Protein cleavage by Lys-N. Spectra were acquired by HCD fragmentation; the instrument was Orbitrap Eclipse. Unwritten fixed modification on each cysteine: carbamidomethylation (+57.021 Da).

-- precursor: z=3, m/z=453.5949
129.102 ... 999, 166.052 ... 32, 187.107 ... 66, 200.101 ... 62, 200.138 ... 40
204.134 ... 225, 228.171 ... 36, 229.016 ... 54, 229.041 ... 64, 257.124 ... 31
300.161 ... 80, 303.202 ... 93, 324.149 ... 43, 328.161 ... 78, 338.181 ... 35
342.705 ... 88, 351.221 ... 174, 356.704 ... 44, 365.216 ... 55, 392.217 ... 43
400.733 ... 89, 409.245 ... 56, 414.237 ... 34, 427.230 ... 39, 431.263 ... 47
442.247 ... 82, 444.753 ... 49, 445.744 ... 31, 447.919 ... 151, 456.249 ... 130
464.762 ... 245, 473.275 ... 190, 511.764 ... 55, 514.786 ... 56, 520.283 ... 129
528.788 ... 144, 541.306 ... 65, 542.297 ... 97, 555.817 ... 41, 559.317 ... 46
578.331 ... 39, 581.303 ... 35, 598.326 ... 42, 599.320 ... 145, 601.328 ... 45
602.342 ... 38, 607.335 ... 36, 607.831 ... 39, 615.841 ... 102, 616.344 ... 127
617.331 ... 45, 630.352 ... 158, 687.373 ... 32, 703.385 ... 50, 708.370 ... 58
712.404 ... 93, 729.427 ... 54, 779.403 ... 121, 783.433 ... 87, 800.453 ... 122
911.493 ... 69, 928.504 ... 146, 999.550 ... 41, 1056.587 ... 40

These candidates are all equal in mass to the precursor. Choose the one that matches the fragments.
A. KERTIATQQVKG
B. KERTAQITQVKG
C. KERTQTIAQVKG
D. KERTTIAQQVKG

D (KERTTIAQQVKG). The b and y ions that match come to 13 for A, 11 for B, 10 for C and 17 for D.

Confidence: near certain
Peaks accounted for: 187.11 -> y2-NH3+, 200.10 -> internal AQ, 204.13 -> y2+, 228.17 -> internal VK, 257.12 -> internal QQ, 300.16 -> b5-NH3++, 303.20 -> y3+, 328.16 -> internal AQQ, 356.70 -> b6-NH3++, 365.22 -> b6++, 392.22 -> b7-NH3++, 400.73 -> b7++, 414.24 -> y4-NH3+, 427.23 -> internal AQQV, 431.26 -> y4+, 447.92 -> precursor-NH3+++, 456.25 -> b8-NH3++, 464.76 -> b8++, 473.28 -> y9++, 520.28 -> b9-NH3++, 528.79 -> b9++, 542.30 -> y5-NH3+, 559.32 -> y5+, 578.33 -> b10++, 598.33 -> b5-H2O+, 599.32 -> b5-NH3+, 607.34 -> y11-NH3++, 615.84 -> y11++, 616.34 -> b5+, 630.35 -> y6+, 712.40 -> b6-NH3+, 729.43 -> b6+, 783.43 -> b7-NH3+, 800.45 -> b7+, 911.49 -> b8-NH3+, 928.50 -> b8+, 1056.59 -> b9+